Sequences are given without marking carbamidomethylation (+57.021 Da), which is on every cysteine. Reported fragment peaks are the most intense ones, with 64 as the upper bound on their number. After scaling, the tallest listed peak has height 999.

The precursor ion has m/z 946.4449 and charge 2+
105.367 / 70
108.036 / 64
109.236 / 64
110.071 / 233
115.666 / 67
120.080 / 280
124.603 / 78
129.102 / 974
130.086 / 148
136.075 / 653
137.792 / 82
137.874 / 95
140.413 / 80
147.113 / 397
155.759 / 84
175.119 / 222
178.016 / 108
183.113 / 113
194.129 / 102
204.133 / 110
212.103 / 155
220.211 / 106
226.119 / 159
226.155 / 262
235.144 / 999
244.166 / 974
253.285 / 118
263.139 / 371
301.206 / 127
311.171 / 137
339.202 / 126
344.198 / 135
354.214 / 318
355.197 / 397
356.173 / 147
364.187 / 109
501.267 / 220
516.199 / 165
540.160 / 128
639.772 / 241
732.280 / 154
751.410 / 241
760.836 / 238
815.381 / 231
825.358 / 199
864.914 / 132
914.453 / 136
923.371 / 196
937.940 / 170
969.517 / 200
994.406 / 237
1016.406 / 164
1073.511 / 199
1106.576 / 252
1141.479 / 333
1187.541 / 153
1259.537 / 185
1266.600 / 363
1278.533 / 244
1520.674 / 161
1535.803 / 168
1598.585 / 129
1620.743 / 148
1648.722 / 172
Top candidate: YVTDFCHAFHIEQPK
Confidence in the match: firm
Chemical formula: C87H122N22O24S
Calculated monoisotopic mass: 1890.8723 Da
Mass error: +1.6 ppm
Cleavages seen: 13 of 14
Neutral mass: 1890.875 Da
Order taken from the database: D4-F5
What each peak is: 110.071: H immonium | 120.080: F immonium | 129.102: y1-H2O | 130.086: y1-NH3 | 136.075: Y immonium | 147.113: y1 | 226.119: int QP | 226.155: y2-H2O | 235.144: a2 | 244.166: y2 | 263.139: b2 | 354.214: y3-H2O | 355.197: y3-NH3 | 356.173: int HAF | 364.187: b3 | 501.267: y4 | 516.199: int FCHA | 639.772: b10++ | 751.410: y6 | 760.836: b12++ | 815.381: y13++ | 864.914: y14++ | 923.371: b7 | 969.517: y8 | 994.406: b8 | 1106.576: y9 | 1141.479: b9 | 1266.600: y10 | 1278.533: b10 | 1520.674: b12 | 1648.722: b13

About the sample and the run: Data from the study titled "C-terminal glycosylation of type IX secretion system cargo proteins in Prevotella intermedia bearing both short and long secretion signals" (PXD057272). Sampled organism(s): Prevotella intermedia ATCC 25611 = DSM 20706. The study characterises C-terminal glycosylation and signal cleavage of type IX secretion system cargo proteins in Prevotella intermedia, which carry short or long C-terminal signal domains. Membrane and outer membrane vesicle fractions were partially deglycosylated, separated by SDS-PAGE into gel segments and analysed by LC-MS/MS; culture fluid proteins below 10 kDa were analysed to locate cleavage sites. Sample details: strain: ATCC 25611; medium: brain-heart infusion and tryptic soy broth with hemin, vitamin K and cysteine; time: 24 h growth. Enzyme: trypsin. MS/MS acquired on Orbitrap Fusion Lumos.